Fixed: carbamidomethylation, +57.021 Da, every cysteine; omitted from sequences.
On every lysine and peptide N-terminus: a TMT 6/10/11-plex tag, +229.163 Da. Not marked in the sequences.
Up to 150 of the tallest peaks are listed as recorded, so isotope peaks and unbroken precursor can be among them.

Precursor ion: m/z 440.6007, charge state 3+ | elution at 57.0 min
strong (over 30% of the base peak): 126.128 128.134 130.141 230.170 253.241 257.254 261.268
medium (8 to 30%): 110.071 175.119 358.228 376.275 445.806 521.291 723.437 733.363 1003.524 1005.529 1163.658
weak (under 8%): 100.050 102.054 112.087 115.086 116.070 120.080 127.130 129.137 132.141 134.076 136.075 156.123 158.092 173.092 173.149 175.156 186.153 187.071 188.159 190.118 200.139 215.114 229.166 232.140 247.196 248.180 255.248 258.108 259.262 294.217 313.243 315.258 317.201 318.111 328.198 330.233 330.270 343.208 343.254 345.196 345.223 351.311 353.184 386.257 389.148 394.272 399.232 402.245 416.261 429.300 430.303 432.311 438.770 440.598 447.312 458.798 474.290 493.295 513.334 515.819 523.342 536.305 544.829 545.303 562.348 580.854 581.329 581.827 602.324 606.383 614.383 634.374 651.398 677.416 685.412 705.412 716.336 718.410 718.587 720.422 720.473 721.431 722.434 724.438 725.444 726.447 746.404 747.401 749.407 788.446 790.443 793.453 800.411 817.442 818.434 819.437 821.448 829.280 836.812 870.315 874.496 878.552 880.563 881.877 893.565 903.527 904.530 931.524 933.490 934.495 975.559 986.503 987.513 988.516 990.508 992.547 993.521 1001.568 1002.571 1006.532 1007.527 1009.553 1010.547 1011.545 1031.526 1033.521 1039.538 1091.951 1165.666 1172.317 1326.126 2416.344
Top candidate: KMGEALGR
ID confidence: probable
Alternatives: none
Formula: C51[13C]8H104N14[15N]2O15S
Theoretical neutral mass: 1318.7797 Da
Error: +0.4 ppm
Explained intensity: 37%
Bonds covered: 7 of 7
Protein: Prohibitin (MGAL_10B003470, A0A8B6BJW5)
Neutral mass: 1318.780 Da
Peak identities: Imm-E 102.054, Imm-R-NH3 112.087, reporter 126.128, reporter 127.130, reporter 128.134, reporter 129.137, reporter 130.141, y1-NH3 158.092, y1 175.119, y2-NH3 215.114, whole tag 230.170, y2 232.140, b1²⁺ 294.217, y3-NH3 328.198, y3 345.223, y4-NH3 399.232, y4 416.261, precursor³⁺ 440.598, b6²⁺ 544.829, y5 545.303, y6 602.324, y7-NH3 716.336, y7 733.363, b4 904.530, b5 975.559

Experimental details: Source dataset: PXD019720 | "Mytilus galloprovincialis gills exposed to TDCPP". Organism(s): Mytilus galloprovincialis. Recorded for this sample: run type: fraction series; material: gills; mixed conditions: control, solvent control (acetone) and TDCPP 10 µg/L at 7 and 28 days; extract: high pH reversed-phase peptide fraction; fraction: fraction 6. Proteins were digested with trypsin. Recorded on LTQ Orbitrap Elite.